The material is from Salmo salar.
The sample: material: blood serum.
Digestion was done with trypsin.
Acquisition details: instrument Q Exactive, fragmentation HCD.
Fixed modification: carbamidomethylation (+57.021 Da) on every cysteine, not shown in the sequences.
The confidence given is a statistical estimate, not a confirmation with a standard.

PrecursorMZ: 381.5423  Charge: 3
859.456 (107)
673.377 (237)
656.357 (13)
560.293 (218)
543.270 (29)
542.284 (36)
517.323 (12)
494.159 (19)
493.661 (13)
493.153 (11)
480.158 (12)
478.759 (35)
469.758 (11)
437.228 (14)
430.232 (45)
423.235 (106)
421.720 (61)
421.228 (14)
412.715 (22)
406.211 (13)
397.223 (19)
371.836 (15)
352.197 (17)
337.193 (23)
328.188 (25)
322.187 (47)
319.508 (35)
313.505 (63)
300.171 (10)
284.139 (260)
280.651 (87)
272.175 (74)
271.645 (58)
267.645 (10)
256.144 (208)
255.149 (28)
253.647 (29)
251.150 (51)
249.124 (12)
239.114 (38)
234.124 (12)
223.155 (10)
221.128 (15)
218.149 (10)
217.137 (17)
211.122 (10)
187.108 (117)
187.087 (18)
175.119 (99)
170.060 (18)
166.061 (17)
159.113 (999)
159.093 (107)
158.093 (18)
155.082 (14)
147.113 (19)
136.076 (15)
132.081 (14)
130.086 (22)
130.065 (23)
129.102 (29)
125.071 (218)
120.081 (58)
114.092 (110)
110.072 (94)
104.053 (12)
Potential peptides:
#1 SVPWIHTFR | secure, 99%
Formula: C55H79N15O12; Precursor error: +1.6 ppm; Cleavages seen: 7 of 8; Protein: Dermatopontin (dpt, A0A1S3MQE7); Residues: 34-42; Organism: Salmo salar; Measured neutral mass: 1141.605 Da; Residues the ladder does not order: S1-V2
Marked peaks: 175.119 y1 | 322.187 y2 | 423.235 y3 | 560.293 y4 | 280.651 y4++ | 673.377 y5 | 337.193 y5++ | 859.456 y6 | 430.232 y6++ | 478.759 y7++ | 319.508 y7+++ | 187.108 b2 | 158.093 y1-NH3 | 406.211 y3-NH3 | 542.284 y4-H2O | 543.270 y4-NH3 | 271.645 y4-H2O++ | 656.357 y5-NH3 | 328.188 y5-H2O++ | 421.228 y6-H2O++ | 421.720 y6-NH3++ | 469.758 y7-H2O++ | 159.113 a2 | 221.128 internal TF-CO | 223.155 internal IH-CO | 239.114 internal HT | 249.124 internal TF | 251.150 internal IH | 256.144 internal PW-CO | 272.175 internal WI-CO | 284.139 internal PW | 300.171 internal WI | 352.197 internal IHT | 397.223 internal PWI | 437.228 internal WIH | 110.072 imm H | 120.081 imm F | 159.093 imm W